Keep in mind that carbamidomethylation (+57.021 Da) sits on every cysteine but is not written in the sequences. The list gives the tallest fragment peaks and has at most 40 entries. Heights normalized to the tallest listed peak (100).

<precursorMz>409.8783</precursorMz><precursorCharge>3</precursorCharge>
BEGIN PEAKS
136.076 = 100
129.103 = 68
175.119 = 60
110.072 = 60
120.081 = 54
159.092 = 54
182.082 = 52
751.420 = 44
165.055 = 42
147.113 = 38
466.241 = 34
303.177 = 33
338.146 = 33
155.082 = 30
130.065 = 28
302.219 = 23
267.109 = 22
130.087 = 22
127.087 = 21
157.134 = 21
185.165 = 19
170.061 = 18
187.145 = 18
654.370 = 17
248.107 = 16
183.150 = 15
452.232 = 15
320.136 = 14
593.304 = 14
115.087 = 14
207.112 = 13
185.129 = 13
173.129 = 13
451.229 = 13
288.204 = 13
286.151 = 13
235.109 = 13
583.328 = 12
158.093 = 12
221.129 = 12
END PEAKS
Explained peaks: 175.119 y1 +R; 303.177 y2 +Q; 466.241 y3 +Y; 158.093 y1-NH3; 286.151 y2-NH3; 120.081 immonium F; 136.076 immonium Y; 159.092 immonium W
Candidate peptides:
- KSFVNWYQR | 0.90
Formula: C58H82N16O14
Precursor error: -5.3 ppm
Bond coverage: 3 of 8
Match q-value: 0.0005
Measured neutral mass: 1226.613 Da

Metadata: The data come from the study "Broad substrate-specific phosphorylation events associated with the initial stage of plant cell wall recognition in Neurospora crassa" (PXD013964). The sample comes from Neurospora crassa. Conditions of this sample: strain: FGSC 2489; genotype: wild type; medium: Vogel's salts, pre-grown on 2% sucrose; treatment: D-galacturonic acid + L-rhamnose; dose: 1 mM each; time: 2 minute. Peptides were produced with trypsin as the protease. Data acquired on Q Exactive.